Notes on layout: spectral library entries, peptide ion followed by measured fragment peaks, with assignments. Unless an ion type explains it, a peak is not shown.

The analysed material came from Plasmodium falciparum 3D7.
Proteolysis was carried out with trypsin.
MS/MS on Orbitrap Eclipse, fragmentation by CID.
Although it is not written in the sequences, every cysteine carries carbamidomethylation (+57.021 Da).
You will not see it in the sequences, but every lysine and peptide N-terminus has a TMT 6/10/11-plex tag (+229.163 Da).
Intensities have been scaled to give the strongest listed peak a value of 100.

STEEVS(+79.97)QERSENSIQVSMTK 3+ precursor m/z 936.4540
376.275	23.9 [y1]
477.323	36.3 [y2]
547.292	33.7 [b3]
608.363	28.5 [y3]
629.317	22.4 [b9-H3PO4 2+]
676.335	53.0 [b4]
695.395	100.0 [y4]
737.354	26.3 [b11-H3PO4 2+]
737.855	34.9 [b11-H3PO4 2+ iso1]
775.404	26.2 [b5]
794.464	59.7 [y5]
804.932	44.1 [y12 2+]
805.434	53.5 [y12 2+ iso1]
837.889	18.0 [b13-H3PO4 2+]
844.424	25.5 [b6-H3PO4]
922.517	50.7 [y6]
924.973	19.3 [y14-NH3 2+]
958.462	54.4 [b15-H3PO4 2+]
958.965	70.9 [b15-H3PO4 2+ iso1]
967.992	15.7 [y15-H3PO4 2+]
968.494	30.8 [y15-H3PO4 2+ iso1]
1017.519	27.5 [y16-H3PO4 2+]
1035.607	18.1 [y7]
1056.987	18.8 [b16 2+]
1082.051	16.9 [y17-H3PO4 2+]
1101.526	26.0 [b8-H3PO4]
1197.093	16.6 [y19-H3PO4 2+]
1197.594	39.9 [y19-H3PO4 2+ iso1]
1236.683	38.4 [y9]
1452.753	15.5 [y11]
How sure: near certain